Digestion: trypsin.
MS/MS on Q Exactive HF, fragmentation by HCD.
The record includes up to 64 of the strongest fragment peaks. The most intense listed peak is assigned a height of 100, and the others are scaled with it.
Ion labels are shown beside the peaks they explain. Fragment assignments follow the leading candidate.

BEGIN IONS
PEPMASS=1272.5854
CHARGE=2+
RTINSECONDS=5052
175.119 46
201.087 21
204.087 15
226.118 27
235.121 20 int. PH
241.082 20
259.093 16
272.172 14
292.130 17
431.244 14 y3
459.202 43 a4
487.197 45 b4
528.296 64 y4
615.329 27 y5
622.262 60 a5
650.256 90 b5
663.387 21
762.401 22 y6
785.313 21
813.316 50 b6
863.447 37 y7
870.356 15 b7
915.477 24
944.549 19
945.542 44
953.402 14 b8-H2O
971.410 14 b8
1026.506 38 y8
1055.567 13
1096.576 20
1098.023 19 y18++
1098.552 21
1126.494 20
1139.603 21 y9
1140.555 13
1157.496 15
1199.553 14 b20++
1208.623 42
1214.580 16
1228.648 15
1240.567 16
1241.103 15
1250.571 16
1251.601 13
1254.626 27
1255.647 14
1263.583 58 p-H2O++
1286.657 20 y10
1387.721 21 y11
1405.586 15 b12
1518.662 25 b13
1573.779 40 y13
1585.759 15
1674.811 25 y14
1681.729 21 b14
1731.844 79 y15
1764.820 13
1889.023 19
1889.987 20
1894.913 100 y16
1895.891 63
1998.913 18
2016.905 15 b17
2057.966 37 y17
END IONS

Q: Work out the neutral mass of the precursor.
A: 2543.156 Da, where the mass equals 2 times (m/z − 1.00728).

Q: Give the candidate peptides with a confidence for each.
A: {"FSDHYYGTGETFLYTFSPHFK": "99%"}

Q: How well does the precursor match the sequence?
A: The expected m/z is 1272.5790, making the error +5.1 ppm.

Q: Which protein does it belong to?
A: Nuclear receptor coactivator 7 (NCOA7, Q8NI08), residues 853 to 873.